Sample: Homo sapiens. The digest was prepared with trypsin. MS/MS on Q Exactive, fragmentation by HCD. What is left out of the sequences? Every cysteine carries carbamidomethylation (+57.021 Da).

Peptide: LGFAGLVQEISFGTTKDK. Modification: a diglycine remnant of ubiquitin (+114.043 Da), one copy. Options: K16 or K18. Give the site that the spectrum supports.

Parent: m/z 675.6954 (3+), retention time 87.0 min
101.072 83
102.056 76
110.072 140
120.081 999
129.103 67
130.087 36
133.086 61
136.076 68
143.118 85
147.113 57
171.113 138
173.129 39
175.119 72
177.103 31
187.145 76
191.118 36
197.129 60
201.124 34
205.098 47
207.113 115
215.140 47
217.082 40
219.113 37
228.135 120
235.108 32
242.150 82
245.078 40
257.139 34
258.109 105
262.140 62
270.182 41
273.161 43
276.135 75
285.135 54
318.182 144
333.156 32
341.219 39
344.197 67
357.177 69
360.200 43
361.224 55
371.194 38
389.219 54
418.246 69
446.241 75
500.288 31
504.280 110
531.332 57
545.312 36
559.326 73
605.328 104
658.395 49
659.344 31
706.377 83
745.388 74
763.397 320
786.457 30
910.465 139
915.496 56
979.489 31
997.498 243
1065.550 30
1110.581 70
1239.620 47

K16 fits y1 at 147.113 and y2 at 262.140; the alternative, K18, fails to. The modification is located at K16, i.e. LGFAGLVQEISFGTTK[GG]DK.

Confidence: firm
Marked peaks:
y1	147.113
y2	262.140
y3	504.280
y4	605.328
y5	706.377
y6	763.397
y7	910.465
y8	997.498
y9	1110.581
y10	1239.620
b2	171.113
b3	318.182
b4	389.219
b5	446.241
b6	559.326
b7	658.395
b8	786.457
b9	915.496
y1-H2O	129.103
y1-NH3	130.087
y6-H2O	745.388
y8-H2O	979.489
a2	143.118
a4	361.224
a5	418.246
a6	531.332
internal-IS-CO	173.129
internal-GF-CO	177.103
internal-FA-CO	191.118
internal-IS	201.124
internal-GF	205.098
internal-SF-CO	207.113
internal-FA	219.113
internal-VQ	228.135
internal-SF	235.108
internal-AGL	242.150
internal-QE	258.109
internal-GLV	270.182
internal-GFA	276.135
internal-GFAG	333.156
internal-LVQ	341.219
internal-TK[GG]	344.197
internal-VQE	357.177
internal-QEI	371.194
Q immonium	101.072
E immonium	102.056
F immonium	120.081